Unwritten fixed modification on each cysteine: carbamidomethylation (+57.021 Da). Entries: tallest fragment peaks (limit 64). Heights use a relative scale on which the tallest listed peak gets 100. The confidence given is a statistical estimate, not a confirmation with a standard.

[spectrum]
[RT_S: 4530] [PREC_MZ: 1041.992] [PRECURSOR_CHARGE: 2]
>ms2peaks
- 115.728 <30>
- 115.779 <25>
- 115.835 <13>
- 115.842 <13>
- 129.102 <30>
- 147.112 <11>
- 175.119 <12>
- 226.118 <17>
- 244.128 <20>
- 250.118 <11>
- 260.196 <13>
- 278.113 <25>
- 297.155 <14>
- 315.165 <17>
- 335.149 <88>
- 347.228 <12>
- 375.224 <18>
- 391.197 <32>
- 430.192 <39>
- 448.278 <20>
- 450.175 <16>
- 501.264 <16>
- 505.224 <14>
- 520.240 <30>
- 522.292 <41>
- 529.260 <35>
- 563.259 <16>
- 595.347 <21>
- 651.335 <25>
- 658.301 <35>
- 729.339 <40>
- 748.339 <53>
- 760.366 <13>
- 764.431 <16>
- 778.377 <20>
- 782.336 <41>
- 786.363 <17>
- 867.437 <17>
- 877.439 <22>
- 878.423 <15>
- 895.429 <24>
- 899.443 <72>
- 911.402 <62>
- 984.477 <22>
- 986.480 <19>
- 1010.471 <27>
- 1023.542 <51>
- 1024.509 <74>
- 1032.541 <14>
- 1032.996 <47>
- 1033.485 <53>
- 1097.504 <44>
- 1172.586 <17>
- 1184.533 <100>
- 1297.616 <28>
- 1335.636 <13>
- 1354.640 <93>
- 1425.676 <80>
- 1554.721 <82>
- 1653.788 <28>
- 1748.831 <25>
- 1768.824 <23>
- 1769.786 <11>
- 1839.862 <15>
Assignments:
* 175.119 = y1
* 335.149 = y2
* 450.175 = y3
* 563.259 = y4
* 748.339 = y6
* 911.402 = y7
* 1010.471 = y8
* 1097.504 = y9
* 1184.533 = y10
* 1297.616 = y11
* 1354.640 = y12
* 1425.676 = y13
* 1554.721 = y14
* 1653.788 = y15
* 1768.824 = y16
* 1839.862 = y17
* 984.477 = y18++
* 244.128 = b2
* 315.165 = b3
* 430.192 = b4
* 529.260 = b5
* 658.301 = b6
* 729.339 = b7
* 786.363 = b8
* 899.443 = b9
* 986.480 = b10
* 1172.586 = b12
* 1335.636 = b13
* 1748.831 = b17
* 226.118 = b2-H2O
* 297.155 = b3-H2O
* 501.264 = a5
* 1033.485 = parent-NH3++
What it could be:
  DKADVEAGLSSVYGQLDCR [almost certain]
Elemental formula: C86H139N25O33S; Theoretical neutral mass: 2081.9688 Da; Intensity explained: 62%; Cleavages seen: 17 of 18; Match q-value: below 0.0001; From protein: RagB/SusD family nutrient uptake outer membrane protein (DWX27_02180, A0A3E4KPR3); Position in protein: 38-56; Protein's organism: Bacteroides intestinalis; Observed mass: 2081.969 Da

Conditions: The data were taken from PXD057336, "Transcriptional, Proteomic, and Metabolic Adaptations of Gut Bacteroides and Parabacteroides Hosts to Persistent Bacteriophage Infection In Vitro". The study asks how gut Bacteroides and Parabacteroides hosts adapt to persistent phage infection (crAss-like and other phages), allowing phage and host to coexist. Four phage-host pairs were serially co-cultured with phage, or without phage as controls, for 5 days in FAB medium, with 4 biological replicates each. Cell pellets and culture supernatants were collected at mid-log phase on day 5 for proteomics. Proteolytic enzyme: trypsin. Run on Orbitrap Exploris 480, fragmented with HCD.